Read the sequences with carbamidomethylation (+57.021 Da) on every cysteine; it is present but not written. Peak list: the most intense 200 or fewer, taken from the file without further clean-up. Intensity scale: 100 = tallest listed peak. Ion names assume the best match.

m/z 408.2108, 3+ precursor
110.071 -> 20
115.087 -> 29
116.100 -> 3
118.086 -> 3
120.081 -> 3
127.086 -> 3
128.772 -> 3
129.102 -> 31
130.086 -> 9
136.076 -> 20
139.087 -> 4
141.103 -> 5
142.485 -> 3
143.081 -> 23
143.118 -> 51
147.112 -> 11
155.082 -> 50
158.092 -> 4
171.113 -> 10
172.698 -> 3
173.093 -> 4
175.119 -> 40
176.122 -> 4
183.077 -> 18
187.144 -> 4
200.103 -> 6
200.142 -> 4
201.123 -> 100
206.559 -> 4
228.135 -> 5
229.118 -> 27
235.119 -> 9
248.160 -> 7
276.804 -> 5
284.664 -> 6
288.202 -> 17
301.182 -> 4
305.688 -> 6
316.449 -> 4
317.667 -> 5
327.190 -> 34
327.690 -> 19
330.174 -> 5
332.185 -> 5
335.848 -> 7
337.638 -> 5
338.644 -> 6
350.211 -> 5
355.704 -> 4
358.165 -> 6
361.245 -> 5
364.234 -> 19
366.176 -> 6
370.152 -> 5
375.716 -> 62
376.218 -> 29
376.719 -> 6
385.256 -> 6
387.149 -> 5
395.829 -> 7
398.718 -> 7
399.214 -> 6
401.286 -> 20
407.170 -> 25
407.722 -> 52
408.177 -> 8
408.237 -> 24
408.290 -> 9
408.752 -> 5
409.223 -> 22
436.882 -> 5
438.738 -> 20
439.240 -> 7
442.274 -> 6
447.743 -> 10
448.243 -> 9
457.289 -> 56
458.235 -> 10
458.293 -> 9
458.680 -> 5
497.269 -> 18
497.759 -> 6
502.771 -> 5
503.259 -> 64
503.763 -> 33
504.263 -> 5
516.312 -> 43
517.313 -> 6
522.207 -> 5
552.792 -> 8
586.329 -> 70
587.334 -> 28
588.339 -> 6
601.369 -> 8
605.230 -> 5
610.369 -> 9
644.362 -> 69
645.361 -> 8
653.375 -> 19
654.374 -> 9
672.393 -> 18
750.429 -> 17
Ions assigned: 110.07 imm(H), 158.09 y1-NH3, 173.09 a2, 175.12 y1, 176.12 y1 M+1, 183.08 b2-H2O, 288.20 y2, 327.19 y5++, 327.69 y5++ M+1, 366.18 int HDI, 375.72 y6++, 376.22 y6++ M+1, 376.72 y6++ M+2, 401.29 y3, 438.74 y8-H2O++, 439.24 y8-H2O++ M+1, 447.74 y8++, 448.24 y8++ M+1, 502.77 y9-H2O++, 503.26 y9-NH3++, 503.76 y9-NH3++ M+1, 504.26 y9-NH3++ M+2, 516.31 y4, 517.31 y4 M+1, 653.38 y5, 654.37 y5 M+1, 750.43 y6
Proposed peptide: EAQGSPHDIIR (confidence 0.99)
Theoretical neutral mass: 1221.6102 Da | Error: +0.3 ppm | Backbone bonds with an ion: 7 of 10 | Taxon: Homo sapiens | Measured neutral mass: 1221.611 Da | Order not shown by the fragments: E1-Q3, G4-S5

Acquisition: In terms of species, the sample is from Homo sapiens. Fragmentation used: HCD.